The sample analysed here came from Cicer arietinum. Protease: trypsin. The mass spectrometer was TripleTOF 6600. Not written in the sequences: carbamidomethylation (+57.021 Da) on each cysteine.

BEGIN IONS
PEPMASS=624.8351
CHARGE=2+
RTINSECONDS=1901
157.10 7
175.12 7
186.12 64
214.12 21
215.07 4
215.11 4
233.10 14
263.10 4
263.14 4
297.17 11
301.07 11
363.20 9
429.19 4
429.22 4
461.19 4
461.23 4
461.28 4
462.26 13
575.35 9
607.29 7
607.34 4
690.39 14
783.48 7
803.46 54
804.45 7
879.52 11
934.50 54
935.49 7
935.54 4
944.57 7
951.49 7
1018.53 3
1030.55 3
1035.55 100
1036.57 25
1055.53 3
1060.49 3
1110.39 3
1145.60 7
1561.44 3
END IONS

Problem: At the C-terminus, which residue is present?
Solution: The residue is arginine (R).

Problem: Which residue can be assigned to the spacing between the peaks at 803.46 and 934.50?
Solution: The residue matching the gap of 131.04 is methionine (M), residue mass 131.04.

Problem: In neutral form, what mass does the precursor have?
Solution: 1247.656 Da. Working: subtract the proton mass 1.00728 from the m/z, then multiply by 2.

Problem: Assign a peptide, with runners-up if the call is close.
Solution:
1) NVTMLDIVSTR 0.99

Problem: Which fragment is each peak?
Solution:
175.12 y1
363.20 y3
462.26 y4
575.35 y5
690.39 y6
803.46 y7
934.50 y8
1035.55 y9
214.12 b2
1018.53 y9-NH3
186.12 a2
233.10 TM internal

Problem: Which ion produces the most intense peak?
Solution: You are looking at y9 at m/z 1035.55, which corresponds to the last 9 residues (TMLDIVSTR), charge 1+.

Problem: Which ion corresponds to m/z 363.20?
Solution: Identity of m/z 363.20: y3 - the last 3 residues (STR), charge 1+.

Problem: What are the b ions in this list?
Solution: b2.

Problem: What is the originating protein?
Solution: Aspartokinase (LOC101512626, A0A1S2Z5F8), residues 393 to 403 (not unique: other genes encoding it, 1).